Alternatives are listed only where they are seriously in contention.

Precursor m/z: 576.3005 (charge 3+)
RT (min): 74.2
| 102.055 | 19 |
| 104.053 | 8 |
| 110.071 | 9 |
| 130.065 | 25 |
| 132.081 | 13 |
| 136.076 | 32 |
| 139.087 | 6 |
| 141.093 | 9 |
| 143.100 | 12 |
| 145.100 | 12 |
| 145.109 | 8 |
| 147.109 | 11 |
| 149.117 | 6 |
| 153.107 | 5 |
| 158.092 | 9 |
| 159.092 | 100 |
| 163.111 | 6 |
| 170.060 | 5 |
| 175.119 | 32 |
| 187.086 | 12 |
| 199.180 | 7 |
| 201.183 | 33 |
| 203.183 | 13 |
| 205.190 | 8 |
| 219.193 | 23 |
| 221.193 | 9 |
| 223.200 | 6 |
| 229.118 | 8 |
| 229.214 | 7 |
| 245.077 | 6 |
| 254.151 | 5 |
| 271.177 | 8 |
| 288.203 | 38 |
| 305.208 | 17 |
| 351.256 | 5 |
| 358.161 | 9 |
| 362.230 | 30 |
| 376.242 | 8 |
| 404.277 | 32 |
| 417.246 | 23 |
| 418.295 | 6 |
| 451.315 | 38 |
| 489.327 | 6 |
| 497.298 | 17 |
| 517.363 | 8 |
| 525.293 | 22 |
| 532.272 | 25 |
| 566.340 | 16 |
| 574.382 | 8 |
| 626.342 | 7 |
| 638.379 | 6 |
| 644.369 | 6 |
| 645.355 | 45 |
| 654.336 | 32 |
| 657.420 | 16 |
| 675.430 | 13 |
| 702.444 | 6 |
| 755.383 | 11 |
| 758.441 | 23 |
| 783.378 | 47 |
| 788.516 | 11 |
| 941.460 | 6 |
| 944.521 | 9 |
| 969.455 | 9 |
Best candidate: [+304.2054]-GYEEWLLN[+0.9840]EIR, 0.99
Formula: C72[13C]7H119N18[15N]O24
Error: -4.8 ppm
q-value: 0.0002
Observed mass: 1725.880 Da
Peak identities:
| 102.055 | 19 | (Imm-E)
| 104.053 | 8 | (none)
| 110.071 | 9 | (none)
| 130.065 | 25 | (none)
| 132.081 | 13 | (none)
| 136.076 | 32 | (Imm-Y)
| 139.087 | 6 | (none)
| 141.093 | 9 | (none)
| 143.100 | 12 | (none)
| 145.100 | 12 | (none)
| 145.109 | 8 | (none)
| 147.109 | 11 | (none)
| 149.117 | 6 | (none)
| 153.107 | 5 | (none)
| 158.092 | 9 | (y1-NH3)
| 159.092 | 100 | (Imm-W)
| 163.111 | 6 | (none)
| 170.060 | 5 | (none)
| 175.119 | 32 | (y1)
| 187.086 | 12 | (none)
| 199.180 | 7 | (none)
| 201.183 | 33 | (none)
| 203.183 | 13 | (none)
| 205.190 | 8 | (none)
| 219.193 | 23 | (none)
| 221.193 | 9 | (none)
| 223.200 | 6 | (none)
| 229.118 | 8 | (internal LN[+0.9840])
| 229.214 | 7 | (none)
| 245.077 | 6 | (internal N[+0.9840]E)
| 254.151 | 5 | (none)
| 271.177 | 8 | (y2-NH3)
| 288.203 | 38 | (y2)
| 305.208 | 17 | (none)
| 351.256 | 5 | (none)
| 358.161 | 9 | (internal LN[+0.9840]E)
| 362.230 | 30 | (b1)
| 376.242 | 8 | (none)
| 404.277 | 32 | (none)
| 417.246 | 23 | (y3)
| 418.295 | 6 | (none)
| 451.315 | 38 | (none)
| 489.327 | 6 | (none)
| 497.298 | 17 | (a2)
| 517.363 | 8 | (none)
| 525.293 | 22 | (b2)
| 532.272 | 25 | (y4)
| 566.340 | 16 | (none)
| 574.382 | 8 | (none)
| 626.342 | 7 | (a3)
| 638.379 | 6 | (none)
| 644.369 | 6 | (none)
| 645.355 | 45 | (y5)
| 654.336 | 32 | (b3)
| 657.420 | 16 | (none)
| 675.430 | 13 | (none)
| 702.444 | 6 | (none)
| 755.383 | 11 | (a4)
| 758.441 | 23 | (y6)
| 783.378 | 47 | (b4)
| 788.516 | 11 | (none)
| 941.460 | 6 | (a5)
| 944.521 | 9 | (y7)
| 969.455 | 9 | (b5)

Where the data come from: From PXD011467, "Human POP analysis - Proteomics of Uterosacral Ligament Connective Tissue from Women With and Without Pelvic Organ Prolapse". Sample species: Homo sapiens. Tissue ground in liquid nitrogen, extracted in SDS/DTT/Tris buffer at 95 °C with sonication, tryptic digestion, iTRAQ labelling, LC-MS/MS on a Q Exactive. The sample: material: uterosacral ligament connective tissue. The protease here was trypsin. Instrument = Q Exactive.